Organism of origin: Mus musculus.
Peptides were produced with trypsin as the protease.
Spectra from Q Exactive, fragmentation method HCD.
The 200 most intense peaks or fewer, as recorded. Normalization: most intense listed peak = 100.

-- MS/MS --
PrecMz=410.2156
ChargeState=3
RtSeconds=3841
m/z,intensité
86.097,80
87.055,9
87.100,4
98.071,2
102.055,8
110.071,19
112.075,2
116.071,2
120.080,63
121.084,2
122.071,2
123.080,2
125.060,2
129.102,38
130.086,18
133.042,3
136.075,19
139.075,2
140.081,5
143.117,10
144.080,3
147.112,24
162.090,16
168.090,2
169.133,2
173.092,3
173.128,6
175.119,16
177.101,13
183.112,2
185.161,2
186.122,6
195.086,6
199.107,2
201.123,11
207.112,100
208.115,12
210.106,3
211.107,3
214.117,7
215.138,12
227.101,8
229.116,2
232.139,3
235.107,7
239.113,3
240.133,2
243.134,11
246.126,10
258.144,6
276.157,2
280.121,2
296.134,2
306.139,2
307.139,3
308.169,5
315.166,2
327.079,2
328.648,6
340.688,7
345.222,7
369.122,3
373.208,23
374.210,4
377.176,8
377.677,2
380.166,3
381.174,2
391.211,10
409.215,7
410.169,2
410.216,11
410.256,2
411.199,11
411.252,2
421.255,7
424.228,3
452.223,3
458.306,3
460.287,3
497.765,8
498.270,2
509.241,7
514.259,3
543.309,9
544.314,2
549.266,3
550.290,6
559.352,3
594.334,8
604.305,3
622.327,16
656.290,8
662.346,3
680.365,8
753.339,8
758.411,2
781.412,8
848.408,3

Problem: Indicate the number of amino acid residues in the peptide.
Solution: Its length is 12 residues.

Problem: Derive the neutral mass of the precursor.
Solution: Evaluating 3 × (m/z − 1.00728) gives 1227.625 Da.

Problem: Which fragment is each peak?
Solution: 147.112 [y1 +K], 276.157 [y2 +E], 373.208 [y3 +P], 543.309 [y5 +GL], 680.365 [y6 +H], 340.688 [y6^2+], 781.412 [y7 +T], 391.211 [y7^2+], 497.765 [y10^2+ +GGV], 235.107 [b2 +SF], 549.266 [b6], 129.102 [y1-18], 130.086 [y1-17], 258.144 [y2-18], 662.346 [y6-18], 207.112 [a2], 410.216 [precursor^3+], 173.128 [int(VT-28)], 183.112 [int(VT-18)], 195.086 [int(HG)], 199.107 [int(PE-28)], 201.123 [int(VT)], 214.117 [int(GGV)], 227.101 [int(PE)], 239.113 [int(TH)], 296.134 [int(THG)], 308.169 [int(HGL)], 315.166 [int(GGVT)], 409.215 [int(THGL)], 86.097 [Imm-L/I], 102.055 [Imm-E], 110.071 [Imm-H], 120.080 [Imm-F], 87.100 [Imm-L/I iso1], 121.084 [Imm-F iso1], 208.115 [a2 iso1], 374.210 [y3 iso1], 498.270 [y10^2+ iso1], 544.314 [y5 iso1]

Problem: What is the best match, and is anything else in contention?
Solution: SFGGVTHGLPEK [99%]